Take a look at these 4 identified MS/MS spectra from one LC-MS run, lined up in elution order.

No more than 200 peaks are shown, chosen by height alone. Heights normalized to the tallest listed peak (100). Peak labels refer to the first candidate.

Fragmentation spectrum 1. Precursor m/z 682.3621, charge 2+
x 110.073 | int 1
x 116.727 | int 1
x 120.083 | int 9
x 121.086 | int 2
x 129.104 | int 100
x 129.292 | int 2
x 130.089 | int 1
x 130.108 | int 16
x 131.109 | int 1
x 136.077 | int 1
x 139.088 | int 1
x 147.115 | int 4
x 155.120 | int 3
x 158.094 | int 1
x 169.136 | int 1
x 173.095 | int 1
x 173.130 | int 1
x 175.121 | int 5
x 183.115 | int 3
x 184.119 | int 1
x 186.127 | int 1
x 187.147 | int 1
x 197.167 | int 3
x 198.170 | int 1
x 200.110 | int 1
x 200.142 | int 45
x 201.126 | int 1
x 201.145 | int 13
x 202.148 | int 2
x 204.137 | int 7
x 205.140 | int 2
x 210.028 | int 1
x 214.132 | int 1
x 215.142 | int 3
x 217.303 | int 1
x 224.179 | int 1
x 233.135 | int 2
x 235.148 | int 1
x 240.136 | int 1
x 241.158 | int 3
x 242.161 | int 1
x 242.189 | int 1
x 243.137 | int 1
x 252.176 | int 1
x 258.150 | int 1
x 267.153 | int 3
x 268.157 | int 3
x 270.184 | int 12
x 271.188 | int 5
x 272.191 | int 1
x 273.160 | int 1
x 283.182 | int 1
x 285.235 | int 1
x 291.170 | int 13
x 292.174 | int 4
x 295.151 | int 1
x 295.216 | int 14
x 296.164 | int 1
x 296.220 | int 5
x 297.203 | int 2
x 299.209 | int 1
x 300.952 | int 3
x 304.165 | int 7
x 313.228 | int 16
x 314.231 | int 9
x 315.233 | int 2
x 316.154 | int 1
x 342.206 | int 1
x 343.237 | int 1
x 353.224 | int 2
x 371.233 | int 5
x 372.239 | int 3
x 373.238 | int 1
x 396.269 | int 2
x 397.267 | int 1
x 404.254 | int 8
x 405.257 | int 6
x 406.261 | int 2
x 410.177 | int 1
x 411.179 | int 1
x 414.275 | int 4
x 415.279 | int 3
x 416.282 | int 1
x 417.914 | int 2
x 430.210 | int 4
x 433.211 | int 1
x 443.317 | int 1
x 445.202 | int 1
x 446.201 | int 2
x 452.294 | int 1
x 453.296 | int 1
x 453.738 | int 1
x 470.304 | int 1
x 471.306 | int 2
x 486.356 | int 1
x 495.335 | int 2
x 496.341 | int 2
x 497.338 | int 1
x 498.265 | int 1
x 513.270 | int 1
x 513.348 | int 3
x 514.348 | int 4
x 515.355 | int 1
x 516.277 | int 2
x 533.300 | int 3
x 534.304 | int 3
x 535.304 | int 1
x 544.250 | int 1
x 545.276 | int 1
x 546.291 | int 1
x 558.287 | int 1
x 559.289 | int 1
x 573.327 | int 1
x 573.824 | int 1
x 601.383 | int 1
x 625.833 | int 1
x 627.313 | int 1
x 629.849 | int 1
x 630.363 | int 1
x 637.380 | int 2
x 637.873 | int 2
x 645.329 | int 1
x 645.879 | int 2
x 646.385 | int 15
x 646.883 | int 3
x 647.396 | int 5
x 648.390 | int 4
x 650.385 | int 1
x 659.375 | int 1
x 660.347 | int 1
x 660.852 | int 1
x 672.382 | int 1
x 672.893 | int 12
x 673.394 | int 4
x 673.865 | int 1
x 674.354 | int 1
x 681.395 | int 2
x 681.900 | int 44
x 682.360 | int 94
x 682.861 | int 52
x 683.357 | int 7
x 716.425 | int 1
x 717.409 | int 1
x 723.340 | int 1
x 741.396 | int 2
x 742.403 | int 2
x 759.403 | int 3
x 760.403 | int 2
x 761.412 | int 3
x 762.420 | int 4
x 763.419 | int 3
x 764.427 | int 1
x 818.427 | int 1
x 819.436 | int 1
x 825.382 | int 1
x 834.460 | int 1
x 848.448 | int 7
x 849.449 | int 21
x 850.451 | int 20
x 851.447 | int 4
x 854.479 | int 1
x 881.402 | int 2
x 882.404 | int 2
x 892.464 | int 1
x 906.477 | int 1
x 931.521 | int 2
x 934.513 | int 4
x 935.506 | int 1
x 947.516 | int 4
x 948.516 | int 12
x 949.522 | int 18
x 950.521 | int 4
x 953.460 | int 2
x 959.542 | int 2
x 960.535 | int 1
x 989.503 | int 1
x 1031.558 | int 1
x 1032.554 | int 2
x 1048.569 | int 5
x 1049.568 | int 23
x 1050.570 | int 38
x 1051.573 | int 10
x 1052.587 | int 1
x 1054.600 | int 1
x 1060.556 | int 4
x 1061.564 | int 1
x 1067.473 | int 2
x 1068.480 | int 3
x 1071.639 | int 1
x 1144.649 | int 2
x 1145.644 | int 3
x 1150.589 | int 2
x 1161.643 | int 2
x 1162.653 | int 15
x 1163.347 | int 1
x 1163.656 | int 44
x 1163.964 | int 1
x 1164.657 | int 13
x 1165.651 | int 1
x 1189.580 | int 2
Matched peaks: y1 175.12, y2 304.17, y3 433.21, y4 546.29, y5 659.38, y7 934.51, y9 1150.59, b2 214.13, b4 430.21, b7 818.43, b8 931.52, b9 1060.56, y1-NH3 158.09, a9 1032.55, p++ 682.36, Imm-F 120.08, Imm-F iso1 121.09, p++ iso1 682.86, p++ iso2 683.36, b9 iso1 1061.56
Candidate: GRTDFQILEER (0.90)
PTMs: none
From protein: GTP pyrophosphokinase family protein (KII88_01255, A0AB35FXC3)
Likely co-fragmented peptide: AKLTVSDLELSGK (2+), giving y1 147.12, b2 200.14, y2 204.14, y3 291.17, b3 313.23, y4 404.25, b4 414.28, b5 513.35, y5 533.30, y6 646.39, y7 761.41, y8 848.45, y9 947.52, y10 1048.57

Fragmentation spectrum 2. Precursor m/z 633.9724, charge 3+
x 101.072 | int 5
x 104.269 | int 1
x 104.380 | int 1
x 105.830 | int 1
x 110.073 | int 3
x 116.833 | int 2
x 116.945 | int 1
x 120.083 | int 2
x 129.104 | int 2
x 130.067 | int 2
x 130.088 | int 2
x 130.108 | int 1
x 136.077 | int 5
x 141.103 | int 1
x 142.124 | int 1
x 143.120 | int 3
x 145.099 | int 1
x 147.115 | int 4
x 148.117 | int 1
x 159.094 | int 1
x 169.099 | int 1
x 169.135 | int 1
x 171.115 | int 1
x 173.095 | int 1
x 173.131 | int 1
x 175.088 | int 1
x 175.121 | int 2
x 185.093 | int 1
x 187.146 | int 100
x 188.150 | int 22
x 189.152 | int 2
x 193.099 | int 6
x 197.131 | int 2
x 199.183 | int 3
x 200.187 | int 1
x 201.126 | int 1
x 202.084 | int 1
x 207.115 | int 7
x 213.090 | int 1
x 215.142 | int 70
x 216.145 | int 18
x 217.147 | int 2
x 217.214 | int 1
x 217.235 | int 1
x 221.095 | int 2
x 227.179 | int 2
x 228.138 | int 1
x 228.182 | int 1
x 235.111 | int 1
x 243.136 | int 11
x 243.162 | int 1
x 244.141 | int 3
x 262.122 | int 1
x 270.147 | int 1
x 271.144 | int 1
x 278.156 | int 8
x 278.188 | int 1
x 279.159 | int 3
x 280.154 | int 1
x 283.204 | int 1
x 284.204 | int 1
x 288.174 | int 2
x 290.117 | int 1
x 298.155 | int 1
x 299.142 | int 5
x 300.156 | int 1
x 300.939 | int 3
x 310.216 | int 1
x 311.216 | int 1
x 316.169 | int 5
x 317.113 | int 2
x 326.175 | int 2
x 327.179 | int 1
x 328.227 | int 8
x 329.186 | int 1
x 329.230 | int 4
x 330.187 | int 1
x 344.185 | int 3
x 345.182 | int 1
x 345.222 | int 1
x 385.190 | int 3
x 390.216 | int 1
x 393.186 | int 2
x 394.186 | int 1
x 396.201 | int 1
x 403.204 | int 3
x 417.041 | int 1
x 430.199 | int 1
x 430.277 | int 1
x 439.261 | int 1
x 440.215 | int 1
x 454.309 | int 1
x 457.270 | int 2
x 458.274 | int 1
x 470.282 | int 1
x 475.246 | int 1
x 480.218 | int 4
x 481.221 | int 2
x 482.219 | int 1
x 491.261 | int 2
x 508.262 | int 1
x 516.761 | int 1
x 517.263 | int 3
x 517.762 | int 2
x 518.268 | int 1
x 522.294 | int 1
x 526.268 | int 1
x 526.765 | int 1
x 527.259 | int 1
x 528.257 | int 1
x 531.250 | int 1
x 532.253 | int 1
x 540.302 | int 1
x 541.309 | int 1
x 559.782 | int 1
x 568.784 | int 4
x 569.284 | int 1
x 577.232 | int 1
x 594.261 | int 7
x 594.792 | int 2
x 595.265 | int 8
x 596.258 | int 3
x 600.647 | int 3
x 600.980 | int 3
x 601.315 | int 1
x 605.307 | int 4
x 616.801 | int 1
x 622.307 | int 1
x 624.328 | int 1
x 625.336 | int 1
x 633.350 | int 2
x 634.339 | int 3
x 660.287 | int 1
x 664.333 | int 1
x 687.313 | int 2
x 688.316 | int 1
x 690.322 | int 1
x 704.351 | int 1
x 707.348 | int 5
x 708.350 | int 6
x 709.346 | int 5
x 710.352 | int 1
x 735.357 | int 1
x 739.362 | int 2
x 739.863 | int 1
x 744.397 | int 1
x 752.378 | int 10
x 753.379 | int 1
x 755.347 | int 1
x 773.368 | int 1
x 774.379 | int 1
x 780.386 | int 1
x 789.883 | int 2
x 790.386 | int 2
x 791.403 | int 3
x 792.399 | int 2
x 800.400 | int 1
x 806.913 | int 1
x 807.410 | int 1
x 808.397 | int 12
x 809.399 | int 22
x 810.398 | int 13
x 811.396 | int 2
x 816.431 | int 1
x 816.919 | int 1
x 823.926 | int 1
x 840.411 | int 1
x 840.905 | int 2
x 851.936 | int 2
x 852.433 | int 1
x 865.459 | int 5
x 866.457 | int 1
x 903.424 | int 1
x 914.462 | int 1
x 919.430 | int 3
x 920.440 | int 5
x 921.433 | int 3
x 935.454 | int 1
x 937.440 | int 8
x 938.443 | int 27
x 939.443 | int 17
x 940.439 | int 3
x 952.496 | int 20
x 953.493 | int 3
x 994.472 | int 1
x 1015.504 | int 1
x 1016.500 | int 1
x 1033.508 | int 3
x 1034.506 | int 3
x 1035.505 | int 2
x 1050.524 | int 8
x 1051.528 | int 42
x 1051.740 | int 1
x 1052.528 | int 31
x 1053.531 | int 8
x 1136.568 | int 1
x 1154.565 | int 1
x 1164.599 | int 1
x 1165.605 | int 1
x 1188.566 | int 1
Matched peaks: y1 175.12, y3 475.25, y6 780.39, y10 1188.57, y10++ 594.79, y13++ 739.36, y14++ 789.88, y15++ 840.41, b2 221.10, y9-H2O 1033.51, a2 193.10, Imm-H 110.07, Imm-F 120.08, Imm-Y 136.08, Imm-W 159.09, y13++ iso1 739.86, y14++ iso1 790.39, y15++ iso1 840.91, y9-H2O iso1 1034.51, y9-H2O iso2 1035.51
Candidate: GYTTAAFHGDVASFWNR (0.90)
PTMs: none
Likely co-fragmented peptide: TLLETLNSDMK (2+), giving y1 147.12, b2 215.14, y2 278.16, b3 328.23, y3 393.19, b4 457.27, y4 480.22, y5 594.26, y6 707.35, y7 808.40, y8 937.44, y9 1050.52

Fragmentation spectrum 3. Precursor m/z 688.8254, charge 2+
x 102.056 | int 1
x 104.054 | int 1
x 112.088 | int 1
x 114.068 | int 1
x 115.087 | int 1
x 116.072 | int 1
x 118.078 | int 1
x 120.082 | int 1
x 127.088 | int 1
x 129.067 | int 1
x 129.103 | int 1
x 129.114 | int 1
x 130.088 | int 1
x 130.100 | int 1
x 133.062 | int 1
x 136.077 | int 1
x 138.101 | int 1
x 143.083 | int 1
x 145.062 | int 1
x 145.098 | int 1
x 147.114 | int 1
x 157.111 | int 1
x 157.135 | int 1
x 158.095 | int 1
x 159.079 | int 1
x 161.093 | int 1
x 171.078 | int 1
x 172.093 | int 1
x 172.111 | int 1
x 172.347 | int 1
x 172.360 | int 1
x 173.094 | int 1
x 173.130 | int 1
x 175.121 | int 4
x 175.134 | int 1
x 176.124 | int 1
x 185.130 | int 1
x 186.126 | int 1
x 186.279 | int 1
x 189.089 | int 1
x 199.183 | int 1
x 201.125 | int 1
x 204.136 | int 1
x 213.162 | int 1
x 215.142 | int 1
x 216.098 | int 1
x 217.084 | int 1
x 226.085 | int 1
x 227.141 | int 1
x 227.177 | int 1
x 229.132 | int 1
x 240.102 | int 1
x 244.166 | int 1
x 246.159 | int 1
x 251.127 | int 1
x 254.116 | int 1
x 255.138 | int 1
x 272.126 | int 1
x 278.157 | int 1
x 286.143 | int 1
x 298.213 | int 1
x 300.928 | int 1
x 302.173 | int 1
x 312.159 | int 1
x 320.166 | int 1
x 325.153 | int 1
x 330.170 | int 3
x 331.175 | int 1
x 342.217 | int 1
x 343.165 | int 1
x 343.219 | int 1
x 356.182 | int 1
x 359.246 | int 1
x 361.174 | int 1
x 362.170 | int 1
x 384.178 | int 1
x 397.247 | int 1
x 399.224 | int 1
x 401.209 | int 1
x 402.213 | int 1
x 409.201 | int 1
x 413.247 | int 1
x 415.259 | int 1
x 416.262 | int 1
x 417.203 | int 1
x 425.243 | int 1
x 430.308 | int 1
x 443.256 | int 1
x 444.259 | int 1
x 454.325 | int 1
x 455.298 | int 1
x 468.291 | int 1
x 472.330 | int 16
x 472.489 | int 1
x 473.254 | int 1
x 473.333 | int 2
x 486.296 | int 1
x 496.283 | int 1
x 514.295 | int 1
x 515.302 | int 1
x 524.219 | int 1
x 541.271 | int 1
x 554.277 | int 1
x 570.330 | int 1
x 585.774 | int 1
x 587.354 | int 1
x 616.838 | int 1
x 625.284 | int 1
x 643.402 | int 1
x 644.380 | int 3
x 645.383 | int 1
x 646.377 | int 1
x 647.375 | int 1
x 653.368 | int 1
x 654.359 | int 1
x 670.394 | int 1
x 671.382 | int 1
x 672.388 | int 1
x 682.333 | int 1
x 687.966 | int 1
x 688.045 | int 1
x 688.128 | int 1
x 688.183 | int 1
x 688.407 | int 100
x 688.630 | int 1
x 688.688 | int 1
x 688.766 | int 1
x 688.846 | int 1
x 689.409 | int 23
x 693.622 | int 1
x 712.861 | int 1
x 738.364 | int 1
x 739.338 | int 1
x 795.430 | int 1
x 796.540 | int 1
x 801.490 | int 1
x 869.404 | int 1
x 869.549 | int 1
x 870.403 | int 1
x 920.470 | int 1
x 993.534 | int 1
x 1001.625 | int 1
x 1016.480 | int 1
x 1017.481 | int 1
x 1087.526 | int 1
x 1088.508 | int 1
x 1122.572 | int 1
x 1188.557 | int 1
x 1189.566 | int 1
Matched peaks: y1 147.11, y2 278.16, y3 409.20, y4 524.22, y6 738.36, y7 869.40, y8 1016.48, y10 1188.56, b2 189.09, b4 361.17, y1-H2O 129.10, y1-NH3 130.09, y10-H2O++ 585.77, b2-H2O 171.08, b3-H2O 272.13, b4-H2O 343.17, a2 161.09, Imm-M 104.05, Imm-F 120.08, y7 iso1 870.40, y8 iso1 1017.48, y10 iso1 1189.57
Candidate: TSTAFMLTDMMK (0.90)
PTMs: none

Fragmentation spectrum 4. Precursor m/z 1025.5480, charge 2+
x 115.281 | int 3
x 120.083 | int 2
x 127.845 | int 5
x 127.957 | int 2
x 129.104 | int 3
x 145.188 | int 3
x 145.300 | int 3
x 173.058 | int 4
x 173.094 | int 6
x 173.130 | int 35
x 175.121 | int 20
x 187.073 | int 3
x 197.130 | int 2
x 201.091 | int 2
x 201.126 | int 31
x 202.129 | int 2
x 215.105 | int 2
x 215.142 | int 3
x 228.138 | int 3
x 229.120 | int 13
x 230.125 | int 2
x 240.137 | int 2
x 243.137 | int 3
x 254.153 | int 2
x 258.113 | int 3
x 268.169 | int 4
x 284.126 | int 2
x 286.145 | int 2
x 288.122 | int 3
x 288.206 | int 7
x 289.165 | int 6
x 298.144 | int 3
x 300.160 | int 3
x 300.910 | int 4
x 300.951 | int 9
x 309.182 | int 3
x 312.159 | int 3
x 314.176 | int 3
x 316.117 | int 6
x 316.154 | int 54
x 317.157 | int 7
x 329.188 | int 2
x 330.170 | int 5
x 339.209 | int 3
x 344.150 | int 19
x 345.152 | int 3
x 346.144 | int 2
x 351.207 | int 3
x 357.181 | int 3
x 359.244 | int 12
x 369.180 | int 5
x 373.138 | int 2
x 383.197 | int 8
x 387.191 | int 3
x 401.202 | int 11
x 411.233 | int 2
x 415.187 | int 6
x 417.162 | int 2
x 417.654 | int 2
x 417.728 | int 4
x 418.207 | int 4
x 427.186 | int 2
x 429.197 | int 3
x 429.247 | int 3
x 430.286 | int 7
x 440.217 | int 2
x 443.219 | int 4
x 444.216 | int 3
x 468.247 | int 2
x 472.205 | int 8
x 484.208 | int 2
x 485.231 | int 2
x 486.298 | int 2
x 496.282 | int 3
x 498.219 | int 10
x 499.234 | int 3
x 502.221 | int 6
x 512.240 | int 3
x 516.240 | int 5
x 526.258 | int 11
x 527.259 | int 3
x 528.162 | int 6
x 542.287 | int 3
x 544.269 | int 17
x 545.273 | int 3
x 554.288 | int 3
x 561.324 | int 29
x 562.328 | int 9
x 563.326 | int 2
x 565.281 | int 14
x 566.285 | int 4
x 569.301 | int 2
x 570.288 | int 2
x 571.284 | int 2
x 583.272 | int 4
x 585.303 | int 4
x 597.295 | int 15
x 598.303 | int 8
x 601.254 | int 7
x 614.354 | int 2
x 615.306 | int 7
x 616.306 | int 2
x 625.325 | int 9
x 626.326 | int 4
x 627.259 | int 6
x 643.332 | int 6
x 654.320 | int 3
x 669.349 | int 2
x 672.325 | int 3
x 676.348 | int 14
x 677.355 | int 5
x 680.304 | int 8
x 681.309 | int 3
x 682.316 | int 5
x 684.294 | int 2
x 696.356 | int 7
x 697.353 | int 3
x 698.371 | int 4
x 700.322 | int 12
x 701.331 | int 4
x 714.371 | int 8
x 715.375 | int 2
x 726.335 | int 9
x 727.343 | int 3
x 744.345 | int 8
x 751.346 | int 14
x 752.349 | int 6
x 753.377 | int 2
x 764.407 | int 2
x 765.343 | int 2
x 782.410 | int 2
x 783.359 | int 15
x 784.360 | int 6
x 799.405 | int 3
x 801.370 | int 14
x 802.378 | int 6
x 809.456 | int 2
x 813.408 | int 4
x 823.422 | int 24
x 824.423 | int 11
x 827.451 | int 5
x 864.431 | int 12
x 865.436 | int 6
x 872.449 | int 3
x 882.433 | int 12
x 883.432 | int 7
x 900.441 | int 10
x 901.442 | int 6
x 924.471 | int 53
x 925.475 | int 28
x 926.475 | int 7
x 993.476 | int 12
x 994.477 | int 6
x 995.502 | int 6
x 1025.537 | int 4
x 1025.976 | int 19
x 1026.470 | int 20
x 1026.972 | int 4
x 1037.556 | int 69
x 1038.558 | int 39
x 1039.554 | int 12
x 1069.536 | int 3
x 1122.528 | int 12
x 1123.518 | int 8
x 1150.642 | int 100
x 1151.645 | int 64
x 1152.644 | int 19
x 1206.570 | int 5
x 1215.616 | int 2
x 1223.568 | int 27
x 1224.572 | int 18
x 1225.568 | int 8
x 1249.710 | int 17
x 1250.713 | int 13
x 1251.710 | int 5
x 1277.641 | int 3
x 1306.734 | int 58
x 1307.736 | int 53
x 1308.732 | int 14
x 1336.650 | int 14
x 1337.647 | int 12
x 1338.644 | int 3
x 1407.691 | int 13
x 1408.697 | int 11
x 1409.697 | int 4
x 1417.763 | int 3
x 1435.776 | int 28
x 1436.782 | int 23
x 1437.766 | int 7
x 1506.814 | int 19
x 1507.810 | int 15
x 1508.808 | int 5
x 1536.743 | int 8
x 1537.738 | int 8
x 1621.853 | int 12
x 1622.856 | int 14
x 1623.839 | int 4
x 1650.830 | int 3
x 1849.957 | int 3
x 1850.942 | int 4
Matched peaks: y1 175.12, y2 288.21, y3 359.24, y4 430.29, y5 561.32, y6 676.35, y7 823.42, y8 924.47, y9 1037.56, y10 1150.64, y11 1249.71, y12 1306.73, y13 1435.78, y14 1506.81, y15 1621.85, y17 1849.96, b2 201.13, b3 316.15, b5 544.27, b6 615.31, b7 744.35, b8 801.37, b9 900.44, y13-H2O 1417.76, b3-H2O 298.14, b5-H2O 526.26, b6-H2O 597.30, b7-H2O 726.34, b8-H2O 783.36, b9-H2O 882.43, a2 173.13, a9 872.45, p++ 1025.54, int DA 187.07, int LT-H2O 197.13, int AE 201.09, int VD 215.11, int LT 215.14, int DL 229.12, int AEG 258.11, int EGV 286.15, int LDA 300.16, int DAE 316.12, int DLD 344.15, int AEGV 357.18, int DAEG 373.14, int DLDA 415.19, int VDLD 443.22, Imm-F 120.08, b2 iso1 202.13, int DL iso1 230.13, b3 iso1 317.16, int DLD iso1 345.15, b5-H2O iso1 527.26, b5 iso1 545.27, y5 iso1 562.33, b6-H2O iso1 598.30, b6 iso1 616.31, y6 iso1 677.36, b7-H2O iso1 727.34, b8-H2O iso1 784.36, b8 iso1 802.38, y7 iso1 824.42, b9-H2O iso1 883.43, b9 iso1 901.44, y8 iso1 925.48, y8 iso2 926.48, y9 iso1 1038.56, y9 iso2 1039.55, y10 iso1 1151.65, y10 iso2 1152.64, y11 iso1 1250.71, y11 iso2 1251.71, y12 iso1 1307.74, y12 iso2 1308.73, y13 iso1 1436.78, y14 iso1 1507.81, y14 iso2 1508.81, y15 iso1 1622.86
Candidate: TVDLDAEGVILTFDMAAIR (0.99)
PTMs: none
Likely co-fragmented peptide: ATLDLEALTEEIADFENR (2+), giving b2 173.09, y2 289.17, y3 418.21, y4 565.28, b6 643.33, y5 680.30, b7 714.37, y6 751.35, y7 864.43, y8 993.48, y10 1223.57, y11 1336.65, y12 1407.69, y13 1536.74

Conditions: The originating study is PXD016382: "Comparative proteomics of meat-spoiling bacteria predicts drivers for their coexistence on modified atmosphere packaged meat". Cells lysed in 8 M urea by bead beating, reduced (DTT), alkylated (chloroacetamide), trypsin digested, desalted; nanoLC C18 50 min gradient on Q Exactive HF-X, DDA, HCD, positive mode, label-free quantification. Recorded for this sample: material: bacterial cells; medium: meat simulation medium; time: exponential growth phase. Proteolytic enzyme: trypsin. Acquisition: HCD on Q Exactive HF-X.